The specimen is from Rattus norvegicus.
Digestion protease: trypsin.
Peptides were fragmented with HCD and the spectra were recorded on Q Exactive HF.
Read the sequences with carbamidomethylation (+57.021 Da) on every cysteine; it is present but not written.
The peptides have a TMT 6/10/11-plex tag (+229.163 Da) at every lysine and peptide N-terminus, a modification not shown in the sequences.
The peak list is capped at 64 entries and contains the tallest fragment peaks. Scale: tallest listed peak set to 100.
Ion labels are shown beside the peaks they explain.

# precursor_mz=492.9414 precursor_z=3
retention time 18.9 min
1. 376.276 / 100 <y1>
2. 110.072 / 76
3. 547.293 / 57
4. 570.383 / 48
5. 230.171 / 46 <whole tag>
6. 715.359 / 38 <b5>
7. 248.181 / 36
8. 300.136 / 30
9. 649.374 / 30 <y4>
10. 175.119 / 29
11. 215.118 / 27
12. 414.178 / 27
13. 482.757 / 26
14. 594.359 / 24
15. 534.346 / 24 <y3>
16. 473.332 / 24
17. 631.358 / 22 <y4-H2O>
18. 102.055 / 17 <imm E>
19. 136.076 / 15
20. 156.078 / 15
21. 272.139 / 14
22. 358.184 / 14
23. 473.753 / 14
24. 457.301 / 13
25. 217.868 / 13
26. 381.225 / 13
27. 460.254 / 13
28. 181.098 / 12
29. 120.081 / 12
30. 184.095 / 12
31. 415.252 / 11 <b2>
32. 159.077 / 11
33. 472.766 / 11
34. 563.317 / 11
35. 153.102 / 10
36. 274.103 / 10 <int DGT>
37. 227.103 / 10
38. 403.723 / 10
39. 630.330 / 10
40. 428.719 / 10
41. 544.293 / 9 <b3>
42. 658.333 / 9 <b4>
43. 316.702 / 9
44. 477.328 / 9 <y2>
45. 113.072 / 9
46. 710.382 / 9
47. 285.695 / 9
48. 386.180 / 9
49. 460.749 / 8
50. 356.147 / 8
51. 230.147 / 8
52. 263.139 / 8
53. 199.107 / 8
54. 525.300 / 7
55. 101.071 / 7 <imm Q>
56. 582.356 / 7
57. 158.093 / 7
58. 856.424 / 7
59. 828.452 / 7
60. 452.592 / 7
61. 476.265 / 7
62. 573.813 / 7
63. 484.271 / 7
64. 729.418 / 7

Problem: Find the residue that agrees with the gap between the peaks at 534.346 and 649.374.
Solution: Gap 115.028: aspartate (D), residue mass 115.027.

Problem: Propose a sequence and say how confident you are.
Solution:
- GQENGLDGTK: very strong

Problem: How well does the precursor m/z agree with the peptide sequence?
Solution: The expected m/z is 492.9401, making the error +2.6 ppm.

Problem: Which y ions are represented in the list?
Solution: y1, y2, y3 and y4.